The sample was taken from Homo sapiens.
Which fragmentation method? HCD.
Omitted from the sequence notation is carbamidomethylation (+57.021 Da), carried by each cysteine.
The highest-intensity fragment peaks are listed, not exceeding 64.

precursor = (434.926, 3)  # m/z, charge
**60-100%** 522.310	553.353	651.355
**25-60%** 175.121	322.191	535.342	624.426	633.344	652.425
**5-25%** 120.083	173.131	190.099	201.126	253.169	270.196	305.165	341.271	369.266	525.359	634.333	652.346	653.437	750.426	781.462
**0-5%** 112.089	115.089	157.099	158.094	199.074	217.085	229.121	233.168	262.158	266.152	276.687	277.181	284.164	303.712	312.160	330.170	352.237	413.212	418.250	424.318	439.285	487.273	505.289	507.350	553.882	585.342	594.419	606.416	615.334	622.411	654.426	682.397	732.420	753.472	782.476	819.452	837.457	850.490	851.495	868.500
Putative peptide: LRVPSVESLFR
Assignment confidence: 0.99
Alternatives: nothing close
PTMs: none
Elemental formula: C59H99N17O16
Calculated monoisotopic mass: 1301.7456 Da
Share of listed intensity explained: 91%
Source protein: Golgin subfamily A member 4 (GOLGA4, Q13439)
Organism: Homo sapiens
Neutral mass: 1301.756 Da
Ion assignments: 112.09 is imm(R-NH3), 120.08 is imm(F), 158.09 is y1-NH3, 173.13 is int. SL-CO, 175.12 is y1, 199.07 is int. ES-H2O, 201.13 is int. SL, 217.09 is int. ES, 229.12 is int. VE, 253.17 is b2-NH3, 266.15 is int. VPS-H2O, 270.20 is b2, 277.18 is b5++, 284.16 is int. VPS, 305.17 is y2-NH3, 312.16 is int. ESL-H2O, 322.19 is y2, 330.17 is int. ESL, 341.27 is a3, 352.24 is b3-NH3, 369.27 is b3, 413.21 is int. PSVE, 418.25 is y3-NH3, 505.29 is y4-NH3, 522.31 is y4, 525.36 is a5, 535.34 is b5-H2O, 553.35 is b5, 624.43 is a6, 633.34 is y5-H2O, 634.33 is y5-NH3, 651.36 is y5, 652.43 is b6, 732.42 is y6-H2O, 750.43 is y6, 753.47 is a7, 781.46 is b7, 819.45 is y7-H2O, 837.46 is y7, 850.49 is b8-H2O, 851.50 is b8-H2O isotope, 868.50 is b8